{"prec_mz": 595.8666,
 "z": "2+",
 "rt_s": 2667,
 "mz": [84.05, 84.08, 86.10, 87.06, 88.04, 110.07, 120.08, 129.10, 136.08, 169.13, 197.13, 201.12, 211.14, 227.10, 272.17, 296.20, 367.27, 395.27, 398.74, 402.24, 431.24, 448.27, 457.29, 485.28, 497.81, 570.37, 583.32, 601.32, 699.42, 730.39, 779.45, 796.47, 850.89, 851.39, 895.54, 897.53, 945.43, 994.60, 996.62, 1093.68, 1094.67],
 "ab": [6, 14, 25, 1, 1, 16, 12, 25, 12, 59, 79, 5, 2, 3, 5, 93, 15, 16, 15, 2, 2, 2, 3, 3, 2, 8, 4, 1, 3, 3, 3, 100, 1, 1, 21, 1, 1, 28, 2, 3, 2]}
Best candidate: PVVVPELGKPR
Estimated probability: 99%
Elemental formula: C55H95N15O14
Precursor mass error: +0.3 ppm
Share of listed intensity explained: 84%
Bond coverage: 8 of 10
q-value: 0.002
Source protein: Nuclear receptor corepressor 2 (Ncor2, Q9WU42)
Location: 1497-1507
Species: Mus musculus
Neutral mass: 1189.719 Da
Order not fixed by the main ion series: G8-K9, P10-R11
Peak annotations: y(2)+ (272.17) | y(4)+ (457.29) | y(5)+ (570.37) | y(6)+ (699.42) | y(7)+ (796.47) | y(7)++ (398.74) | y(8)+ (895.54) | y(8)++ (448.27) | y(9)+ (994.60) | y(9)++ (497.81) | y(10)+ (1093.68) | b(2)+ (197.13) | b(3)+ (296.20) | b(4)+ (395.27) | y(7)-NH3+ (779.45) | a(2)+ (169.13) | a(4)+ (367.27) | int PE (227.10) | imm(E-H2O) (84.05) | imm(K-NH3) (84.08) | imm(L/I) (86.10)

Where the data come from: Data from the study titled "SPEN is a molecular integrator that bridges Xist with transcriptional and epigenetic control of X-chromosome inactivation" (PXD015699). Organism: Mus musculus. Conditions of this sample: material: nuclear extract; extract: GFP-trap immunoprecipitate. Cleavage enzyme: trypsin. Spectra were recorded on Q Exactive HF-X using HCD fragmentation.